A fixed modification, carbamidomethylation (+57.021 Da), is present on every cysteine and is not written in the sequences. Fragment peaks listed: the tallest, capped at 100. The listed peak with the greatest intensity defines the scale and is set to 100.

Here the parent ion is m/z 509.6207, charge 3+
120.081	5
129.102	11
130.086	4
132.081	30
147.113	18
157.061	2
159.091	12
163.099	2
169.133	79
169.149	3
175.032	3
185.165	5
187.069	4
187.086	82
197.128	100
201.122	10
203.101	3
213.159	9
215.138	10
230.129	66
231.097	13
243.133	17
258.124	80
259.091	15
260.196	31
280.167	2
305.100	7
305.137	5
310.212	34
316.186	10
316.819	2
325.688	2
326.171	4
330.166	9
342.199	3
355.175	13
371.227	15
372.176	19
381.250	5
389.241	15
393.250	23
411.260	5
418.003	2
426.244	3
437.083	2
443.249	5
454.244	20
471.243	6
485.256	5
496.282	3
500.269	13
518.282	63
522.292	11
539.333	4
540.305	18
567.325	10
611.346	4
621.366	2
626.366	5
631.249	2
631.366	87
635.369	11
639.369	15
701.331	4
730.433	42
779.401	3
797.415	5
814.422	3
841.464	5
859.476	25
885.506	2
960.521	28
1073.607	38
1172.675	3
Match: AWPVITEVIEELK
Posterior probability: 99%
Mods: none; Elemental formula: C72H115N15O21; Intensity explained: 81%; Bonds covered: 11 of 12; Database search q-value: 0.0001; Species: Psylliodes chrysocephalus
Ion assignments: 197.128: internal PV | 631.366: y5 | 258.124: b2 | 169.133: internal PV-CO | 230.129: a2 | 518.282: y4 | 730.433: y6 | 1073.607: y9 | 310.212: internal PVI | 260.196: y2 | 960.521: y8 | 859.476: y7 | 454.244: b4 | 372.176: internal IEE | 540.305: internal PVITE | 147.113: y1 | 243.133: internal IE | 389.241: y3 | 371.227: y3-H2O | 259.091: internal EE | 639.369: internal PVITEV | 500.269: y4-H2O | 355.175: b3 | 231.097: internal TE | 159.091: Imm-W | 129.102: y1-H2O | 635.369: y11^2 | 316.186: y5^2 | 215.138: internal IT | 567.325: b5 | 330.166: internal TEV | 213.159: internal VI | 471.243: internal EVIE | 185.165: internal VI-CO | 841.464: y7-H2O | 411.260: internal PVIT | 443.249: internal VITE | 626.366: y11-H2O^2 | 797.415: b7 | 485.256: internal IEEL | 130.086: y1-NH3 | 539.333: a5 | 779.401: b7-H2O | 1172.675: y10 | 203.101: internal TE-CO

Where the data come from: Organism: Psylliodes chrysocephalus. The sample: material: whole body, adult females (pool of 4). Digestion: trypsin. Acquisition details: instrument Q Exactive, fragmentation HCD.